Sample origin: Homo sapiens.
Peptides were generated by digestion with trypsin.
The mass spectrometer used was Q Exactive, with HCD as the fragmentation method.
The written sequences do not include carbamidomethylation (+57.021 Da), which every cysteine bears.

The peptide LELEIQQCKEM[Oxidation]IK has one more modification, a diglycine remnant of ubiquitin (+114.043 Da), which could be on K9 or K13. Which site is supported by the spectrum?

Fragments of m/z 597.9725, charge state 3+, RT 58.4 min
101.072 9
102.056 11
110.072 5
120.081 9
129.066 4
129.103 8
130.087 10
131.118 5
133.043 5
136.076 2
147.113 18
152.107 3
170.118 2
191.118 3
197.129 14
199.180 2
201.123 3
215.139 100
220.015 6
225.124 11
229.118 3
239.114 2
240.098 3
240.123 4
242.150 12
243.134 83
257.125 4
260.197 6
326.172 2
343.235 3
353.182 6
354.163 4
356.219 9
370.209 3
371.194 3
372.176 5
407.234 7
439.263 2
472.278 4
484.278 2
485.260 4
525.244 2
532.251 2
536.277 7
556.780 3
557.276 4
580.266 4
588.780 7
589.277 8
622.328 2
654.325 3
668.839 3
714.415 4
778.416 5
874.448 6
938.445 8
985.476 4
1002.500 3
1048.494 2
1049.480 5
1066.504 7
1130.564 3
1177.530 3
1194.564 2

It is on K9, making the peptide LELEIQQCK[GG]EM[Oxidation]IK. For y1 at 147.113, y3 at 407.234 and y4 at 536.277, K9 gives a match and placement on K13 gives none.

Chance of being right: 0.99
Labelled peaks: 147.113 -> y1; 260.197 -> y2; 407.234 -> y3; 536.277 -> y4; 778.416 -> y5; 938.445 -> y6; 1066.504 -> y7; 1194.564 -> y8; 654.325 -> y9 2+; 243.134 -> b2; 356.219 -> b3; 485.260 -> b4; 129.103 -> y1-H2O; 130.087 -> y1-NH3; 343.235 -> y3-CH4SO; 472.278 -> y4-CH4SO; 714.415 -> y5-CH4SO; 874.448 -> y6-CH4SO; 1002.500 -> y7-CH4SO; 1048.494 -> y7-H2O; 1049.480 -> y7-NH3; 525.244 -> y7-NH3 2+; 1130.564 -> y8-CH4SO; 1177.530 -> y8-NH3; 588.780 -> y8-H2O 2+; 589.277 -> y8-NH3 2+; 622.328 -> y9-CH4SO 2+; 225.124 -> b2-H2O; 215.139 -> a2; 242.150 -> int. IQ; 257.125 -> int. QQ; 353.182 -> int. EIQ-H2O; 370.209 -> int. IQQ; 371.194 -> int. EIQ; 372.176 -> int. ELE; 484.278 -> int. LEIQ; 101.072 -> imm. Q; 102.056 -> imm. E; 133.043 -> imm. C(cam)